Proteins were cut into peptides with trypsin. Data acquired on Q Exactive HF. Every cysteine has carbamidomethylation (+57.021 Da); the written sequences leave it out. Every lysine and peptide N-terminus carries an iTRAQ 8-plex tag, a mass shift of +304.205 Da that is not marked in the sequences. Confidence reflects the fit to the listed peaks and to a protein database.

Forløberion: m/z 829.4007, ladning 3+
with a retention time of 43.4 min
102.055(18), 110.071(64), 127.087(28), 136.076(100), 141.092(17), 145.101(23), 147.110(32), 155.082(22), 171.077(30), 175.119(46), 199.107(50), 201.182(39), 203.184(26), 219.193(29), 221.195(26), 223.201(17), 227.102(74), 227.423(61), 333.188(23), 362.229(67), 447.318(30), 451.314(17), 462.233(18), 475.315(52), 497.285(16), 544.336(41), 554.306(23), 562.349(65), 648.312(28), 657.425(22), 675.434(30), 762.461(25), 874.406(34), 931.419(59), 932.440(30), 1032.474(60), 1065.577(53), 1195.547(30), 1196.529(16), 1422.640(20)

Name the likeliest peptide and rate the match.
* GISISSTDPEYTGPEWESAR (near certain)

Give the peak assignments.
102.055 is Imm-E, 127.087 is internal-GP-CO, 136.076 is Imm-Y, 155.082 is internal-GP, 175.119 is y1, 199.107 is internal-PE-CO, 227.102 is internal-PE, 333.188 is y3, 362.229 is b1, 447.318 is a2, 462.233 is y4, 475.315 is b2, 544.336 is b3-H2O, 562.349 is b3, 648.312 is y5, 657.425 is b4-H2O, 675.434 is b4, 762.461 is b5, 874.406 is y7, 931.419 is y8, 1032.474 is y9, 1065.577 is b8, 1195.547 is y10

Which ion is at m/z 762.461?
The signal at m/z 762.461 is annotated b5: the first 5 residues (GISIS), charge 1+.

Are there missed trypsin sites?
No site was missed.